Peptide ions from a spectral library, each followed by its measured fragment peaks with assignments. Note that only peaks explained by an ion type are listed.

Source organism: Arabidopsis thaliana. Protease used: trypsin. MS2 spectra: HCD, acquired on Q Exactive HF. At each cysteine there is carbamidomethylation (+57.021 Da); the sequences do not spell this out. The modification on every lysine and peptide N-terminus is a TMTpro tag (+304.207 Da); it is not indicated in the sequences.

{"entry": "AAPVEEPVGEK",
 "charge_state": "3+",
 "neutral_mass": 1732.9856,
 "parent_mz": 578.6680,
 "mass_to_charge": [102.055,254.149,305.213,326.170,348.256,376.250,417.254,419.292,447.287,451.318,544.340,562.350,580.361,615.414,619.369,637.382,643.407,736.451,772.450,833.502,873.495,901.491],
 "relInt": [845,38,214,35,34,192,44,45,533,999,39,109,104,60,27,437,244,106,176,82,27,161],
 "annotation": ["E immonium","internal-PVG","whole tag","internal-PVE","a1","b1","y5 2+","a2","b2","y1","b3","y2-H2O","y2","a4","y3-H2O","y3","b4","y4","b5","y5","a6","b6"]}
Assignment confidence: 0.99

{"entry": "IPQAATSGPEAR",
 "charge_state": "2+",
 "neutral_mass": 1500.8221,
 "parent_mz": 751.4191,
 "mass_to_charge": [112.087,158.093,175.119,198.124,199.108,226.119,227.103,229.130,246.156,284.124,297.156,298.139,305.214,368.193,390.304,418.298,455.225,469.240,472.248,512.247,529.273,542.773,556.273,599.276,616.306,643.410,700.327,714.448,717.353,785.485,788.390,859.426,886.533,970.456,987.485,1030.585,1066.526,1067.514,1084.537],
 "relInt": [14,19,107,12,10,62,18,17,206,12,53,12,364,41,500,757,33,26,33,36,45,11,15,12,44,29,11,25,38,27,58,87,12,13,31,11,40,62,999],
 "annotation": ["R-NH3 immonium","y1-NH3","y1","internal-PQ-CO","internal-PE-CO","internal-PQ","internal-PE","y2-NH3","y2","internal-GPE","internal-PQA","internal-PEA","whole tag","internal-PQAA","a1","b1","y4-NH3","internal-PQAAT","y4","y5-NH3","y5","y11 2+","internal-PQAATS","y6-NH3","y6","b3","y7-NH3","b4","y7","b5","y8","y9","b6","y10-NH3","y10","b8","y11-H2O","y11-NH3","y11"]}
Assignment confidence: 0.99

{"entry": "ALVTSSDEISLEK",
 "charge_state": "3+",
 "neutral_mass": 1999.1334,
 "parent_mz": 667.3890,
 "mass_to_charge": [102.056,305.214,376.252,451.320,489.336,562.353,580.364,588.404,689.453,776.491,780.479,978.540],
 "relInt": [75,141,72,999,159,92,193,257,120,42,121,80],
 "annotation": ["E immonium","whole tag","b1","y1","b2","y2-H2O","y2","b3","b4","b5","y4","b7"]}
Assignment confidence: 0.99

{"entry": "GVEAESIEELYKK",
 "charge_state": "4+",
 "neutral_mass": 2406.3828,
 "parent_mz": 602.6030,
 "mass_to_charge": [102.055,136.076,173.092,173.129,183.077,199.072,201.087,201.123,215.139,217.082,231.098,241.082,243.134,259.093,305.214,330.165,362.236,372.176,433.309,442.315,451.320,461.304,523.847,562.352,580.389,590.347,596.372,633.388,635.904,643.374,644.910,661.384,700.425,709.430,762.432,765.972,790.426,809.490,849.461,859.447,877.458,972.530,990.541,1119.585,1248.623],
 "relInt": [396,227,29,167,28,125,116,87,74,33,55,86,111,158,247,39,134,57,91,384,613,479,575,87,279,999,60,63,38,29,244,676,64,279,65,34,474,33,52,744,528,60,59,41,35],
 "annotation": ["E immonium","Y immonium","internal-EA-CO","internal-SI-CO","internal-EA-H2O","internal-ES-H2O","internal-EA","internal-SI","internal-IE-CO","internal-ES","internal-EE-CO","internal-EE-H2O","internal-IE","internal-EE","whole tag","internal-ESI","b1","internal-IEE","a2","y2 2+","y1","b2","y3 2+","a3","y4 2+","b3","internal-YK","a4","y5-H2O 2+","b4-H2O","y5 2+","b4","y6-H2O 2+","y6 2+","a5","y7 2+","b5","y8 2+","a6","b6-H2O","b6","b7-H2O","b7","b8","b9"]}
Assignment confidence: 0.99

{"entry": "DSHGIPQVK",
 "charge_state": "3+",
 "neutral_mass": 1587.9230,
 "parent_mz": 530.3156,
 "mass_to_charge": [101.071,110.072,195.088,197.103,198.124,200.140,225.098,226.119,226.164,228.135,282.120,305.214,308.172,313.665,322.670,325.187,342.176,351.181,379.740,388.254,407.723,420.242,451.320,479.279,489.263,507.274,550.389,616.336,626.321,644.332,660.435,661.421,673.358,678.447,683.342,701.354,757.494,775.500,786.443,814.437],
 "relInt": [41,640,31,39,169,38,72,591,40,15,94,134,67,112,928,63,43,999,124,136,51,436,911,74,59,577,739,110,33,222,44,206,71,187,47,699,14,422,225,118],
 "annotation": ["Q immonium","H immonium","internal-HG","internal-SH-CO","internal-PQ-CO","internal-QV-CO","internal-SH","internal-PQ","y1 2+","internal-QV","internal-SHG","whole tag","internal-HGI","b3-H2O 2+","b3 2+","internal-PQV","b4-H2O 2+","b4 2+","y4-NH3 2+","y4 2+","b5 2+","b1","y1","a2","b2-H2O","b2","y2","a3","b3-H2O","b3","y3-H2O","y3-NH3","a4","y3","b4-H2O","b4","y4-H2O","y4","a5","b5"]}
Assignment confidence: 0.99